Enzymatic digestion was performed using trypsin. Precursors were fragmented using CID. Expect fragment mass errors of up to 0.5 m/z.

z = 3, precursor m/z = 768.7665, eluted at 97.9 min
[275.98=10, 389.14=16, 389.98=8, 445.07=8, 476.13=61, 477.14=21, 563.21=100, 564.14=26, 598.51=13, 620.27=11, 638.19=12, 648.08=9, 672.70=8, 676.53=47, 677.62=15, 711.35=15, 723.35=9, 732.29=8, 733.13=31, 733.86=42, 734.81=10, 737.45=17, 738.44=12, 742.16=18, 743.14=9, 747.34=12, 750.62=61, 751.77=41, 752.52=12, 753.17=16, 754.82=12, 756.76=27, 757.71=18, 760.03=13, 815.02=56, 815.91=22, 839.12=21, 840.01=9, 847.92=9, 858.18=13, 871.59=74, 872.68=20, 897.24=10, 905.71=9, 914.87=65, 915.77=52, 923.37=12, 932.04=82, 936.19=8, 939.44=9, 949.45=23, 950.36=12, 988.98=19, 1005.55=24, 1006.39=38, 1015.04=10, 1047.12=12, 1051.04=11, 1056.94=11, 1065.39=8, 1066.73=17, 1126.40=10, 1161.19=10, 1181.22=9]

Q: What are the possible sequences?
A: LVNDSLQDQLLLLYLSSITR
Est. probability: 0.99
Not ruled out: none close

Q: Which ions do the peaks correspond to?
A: y2 275.98 | y3 389.14 | y4 476.13 | y5 563.21 | y16^2 932.04 | b10 1126.40 | b11^2 620.27 | b13^2 733.86 | b14^2 815.02 | b15^2 871.59 | b16^2 914.87 | b18^2 1015.04 | y6 or b12^2 676.53 | y9 or b19^2 1065.39 | y4+i 477.14 | y5+i 564.14